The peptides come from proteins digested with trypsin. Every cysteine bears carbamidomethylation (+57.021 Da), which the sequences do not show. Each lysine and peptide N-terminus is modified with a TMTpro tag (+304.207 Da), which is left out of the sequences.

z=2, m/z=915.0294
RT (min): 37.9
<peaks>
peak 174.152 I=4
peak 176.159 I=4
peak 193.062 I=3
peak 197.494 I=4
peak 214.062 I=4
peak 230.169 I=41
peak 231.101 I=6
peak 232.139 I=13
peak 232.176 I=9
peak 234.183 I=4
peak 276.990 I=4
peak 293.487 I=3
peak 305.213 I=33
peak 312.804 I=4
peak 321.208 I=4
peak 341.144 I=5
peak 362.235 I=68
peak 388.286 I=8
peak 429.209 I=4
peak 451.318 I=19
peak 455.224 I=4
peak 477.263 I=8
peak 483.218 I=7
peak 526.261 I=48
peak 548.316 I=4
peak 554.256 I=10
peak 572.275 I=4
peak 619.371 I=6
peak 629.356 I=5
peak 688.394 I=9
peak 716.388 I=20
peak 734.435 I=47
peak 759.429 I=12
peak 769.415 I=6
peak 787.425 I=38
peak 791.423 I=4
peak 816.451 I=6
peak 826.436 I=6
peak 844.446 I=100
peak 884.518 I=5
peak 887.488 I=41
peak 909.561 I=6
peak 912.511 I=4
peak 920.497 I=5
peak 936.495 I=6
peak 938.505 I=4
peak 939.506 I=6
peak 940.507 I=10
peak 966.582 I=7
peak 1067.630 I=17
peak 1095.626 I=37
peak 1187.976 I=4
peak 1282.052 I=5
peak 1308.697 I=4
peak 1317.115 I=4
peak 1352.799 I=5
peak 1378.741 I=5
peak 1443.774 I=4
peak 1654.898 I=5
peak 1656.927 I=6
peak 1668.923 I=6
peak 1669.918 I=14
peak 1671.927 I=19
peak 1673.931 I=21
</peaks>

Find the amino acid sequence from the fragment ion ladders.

Precursor record: m/z 915.0294 | charge 2+ | neutral mass 1828.044 Da.

y series (read from the C-terminus; start 19.018, water plus a proton):
y1 451.318: +432.300 = K(+304.21)
y? 734.435: +283.117 = possibly P + W (order not shown)
y? 920.497: +186.062 = possibly W, or A + D, or E + G (order not shown)
y? 1352.799: +432.302 = K(+304.21)
Delta (MH+ - last y): 476.25 = possibly D + G, after taking off the terminal +304.21 (order not shown)

b series read N-terminus first; origin at a proton (1.007):
b1 362.235: +361.228 = G with the terminal +304.21
b2 477.263: +115.028 = D
b3 909.561: +432.298 = K(+304.21)
b4 966.582: +57.021 = G
b5 1095.626: +129.044 = E
b? 1378.741: +283.115 = possibly P + W (order not shown)
What remains between the final b ion and the whole peptide (MH+, less water)? 432.30 = K(+304.21)

Partial sequence: GDKGE{283.115}K.

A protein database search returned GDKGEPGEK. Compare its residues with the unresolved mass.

283.115 Da is PGE, whose residues add up to 283.117.
Calculated mass 1828.051 Da; observed 1828.044 Da.

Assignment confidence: confident, 99%
Explained peaks:
305.21 → tag ion
341.14 → int. GEPG
362.24 → b1
451.32 → y1
477.26 → b2
548.32 → b5^2
619.37 → y3-H2O
734.44 → y4
909.56 → b3
920.50 → y6
966.58 → b4
1067.63 → a5
1095.63 → b5
1352.80 → y7
1378.74 → b8